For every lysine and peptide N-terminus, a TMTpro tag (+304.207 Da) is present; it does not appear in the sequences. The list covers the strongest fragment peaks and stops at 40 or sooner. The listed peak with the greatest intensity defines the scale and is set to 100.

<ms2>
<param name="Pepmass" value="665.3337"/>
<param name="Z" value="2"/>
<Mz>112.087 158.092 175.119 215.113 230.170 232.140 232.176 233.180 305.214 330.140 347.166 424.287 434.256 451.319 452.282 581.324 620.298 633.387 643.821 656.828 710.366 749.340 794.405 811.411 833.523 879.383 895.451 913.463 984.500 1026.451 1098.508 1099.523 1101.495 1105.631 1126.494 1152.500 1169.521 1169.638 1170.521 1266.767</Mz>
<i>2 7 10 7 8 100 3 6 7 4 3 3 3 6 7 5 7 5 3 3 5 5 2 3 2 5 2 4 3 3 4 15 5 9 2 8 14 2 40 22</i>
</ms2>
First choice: not identified

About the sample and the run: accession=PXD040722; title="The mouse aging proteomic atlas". The analysed material came from Mus musculus. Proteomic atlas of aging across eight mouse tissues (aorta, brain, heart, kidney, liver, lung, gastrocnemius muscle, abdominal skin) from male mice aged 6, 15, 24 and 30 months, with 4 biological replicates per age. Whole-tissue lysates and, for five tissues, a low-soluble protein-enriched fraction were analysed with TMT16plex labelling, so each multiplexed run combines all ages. The sample: strain: C57BL/6J; genotype: wild type; mixed in run: ages 6, 15, 24 and 30 months. Peptides were generated by digestion with trypsin. Data were collected on Orbitrap Fusion Lumos.